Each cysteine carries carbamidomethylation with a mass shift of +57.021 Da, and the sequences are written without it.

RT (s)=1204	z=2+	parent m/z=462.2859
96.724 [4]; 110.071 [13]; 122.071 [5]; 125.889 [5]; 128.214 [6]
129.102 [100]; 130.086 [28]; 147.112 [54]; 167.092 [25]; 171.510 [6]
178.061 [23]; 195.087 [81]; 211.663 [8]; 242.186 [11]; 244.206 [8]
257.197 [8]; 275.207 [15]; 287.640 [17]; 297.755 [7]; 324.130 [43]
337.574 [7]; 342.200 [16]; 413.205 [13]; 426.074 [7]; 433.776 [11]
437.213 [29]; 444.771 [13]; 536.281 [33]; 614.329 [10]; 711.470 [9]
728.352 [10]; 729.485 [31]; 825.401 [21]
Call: GHEIVLKK, 0.99
Mods: none
Formula: C42H74N12O11
Intensity explained: 75%
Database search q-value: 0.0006
Protein: 4-hydroxy-tetrahydrodipicolinate reductase (dapB, A5FNI0)
Location: 23-30
Stretches of unproven order: none
Peaks accounted for: y1 (147.112), y2 (275.207), y6 (729.485), y7^2 (433.776), b2 (195.087), b3 (324.130), b4 (437.213), b5 (536.281), y1-H2O (129.102), y1-NH3 (130.086), y2-H2O (257.197), y6-H2O (711.470), a2 (167.092), internal-LK (242.186), internal-EIV (342.200), immonium H (110.071)

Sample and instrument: Sample organism: Flavobacterium johnsoniae UW101. Experimental condition: strain: UW101; extract: SDS-PAGE gel bands, trypsin digest. Proteins were digested with trypsin. Instrument | Orbitrap Fusion Lumos.